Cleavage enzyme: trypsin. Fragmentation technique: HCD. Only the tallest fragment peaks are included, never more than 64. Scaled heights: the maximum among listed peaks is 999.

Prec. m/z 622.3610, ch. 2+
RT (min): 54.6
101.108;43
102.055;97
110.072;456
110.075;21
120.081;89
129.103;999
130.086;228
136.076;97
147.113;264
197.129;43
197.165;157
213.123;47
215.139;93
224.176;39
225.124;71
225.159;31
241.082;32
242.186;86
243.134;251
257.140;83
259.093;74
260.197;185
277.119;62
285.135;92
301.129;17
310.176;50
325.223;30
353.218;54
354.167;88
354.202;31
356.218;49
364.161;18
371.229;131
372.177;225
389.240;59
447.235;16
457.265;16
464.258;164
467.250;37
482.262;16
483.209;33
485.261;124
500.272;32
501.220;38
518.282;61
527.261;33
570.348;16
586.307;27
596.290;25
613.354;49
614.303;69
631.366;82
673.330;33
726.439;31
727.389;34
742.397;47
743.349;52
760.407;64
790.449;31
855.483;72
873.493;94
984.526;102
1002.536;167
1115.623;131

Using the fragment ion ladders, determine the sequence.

Precursor m/z 622.3610, charge 2+, neutral mass 1242.707 Da.

y ladder from the C-terminus, baseline water + proton = 19.018:
y1 147.113: +128.095 = K
y2 260.197: +113.084 = L/I
y3 389.240: +129.043 = E
y4 518.282: +129.042 = E
y5 631.366: +113.084 = L/I
y6 760.407: +129.041 = E
y7 873.493: +113.086 = L/I
y8 1002.536: +129.043 = E
y9 1115.623: +113.087 = L/I
How far from the last y ion to MH+? 128.09 = K

b series, read from the N-terminus, beginning at a proton (1.007):
b2 242.186: +241.179 = possibly K + L/I (order not shown)
b3 371.229: +129.043 = E
b5 613.354: +242.125 = possibly E + L/I, or K + N (order not shown)
b6 726.439: +113.085 = L/I
b7 855.483: +129.044 = E
b8 984.526: +129.043 = E
(MH+ - H2O) less the final b ion: 241.18 = possibly K + L/I (order not shown)

For the matched peptide, KLELELEELK, the calculated mass is 1242.707 Da. The mass differences alone cannot distinguish L from I.

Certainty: 99%
Matched peaks: 101.11 -> a1+, 102.06 -> Imm-E, 129.10 -> y1-H2O+, 130.09 -> y1-NH3+, 147.11 -> y1+, 224.18 -> b2-H2O+, 225.16 -> b2-NH3+, 242.19 -> b2+, 260.20 -> y2+, 353.22 -> b3-H2O+, 354.17 -> internal ELE-H2O, 354.20 -> b3-NH3+, 356.22 -> internal LEL, 371.23 -> b3+, 372.18 -> internal ELE, 389.24 -> y3+, 485.26 -> internal LELE, 500.27 -> y4-H2O+, 501.22 -> internal ELEE, 518.28 -> y4+, 613.35 -> b5+, 631.37 -> y5+, 726.44 -> b6+, 742.40 -> y6-H2O+, 760.41 -> y6+, 855.48 -> b7+, 873.49 -> y7+, 984.53 -> b8+, 1002.54 -> y8+, 1115.62 -> y9+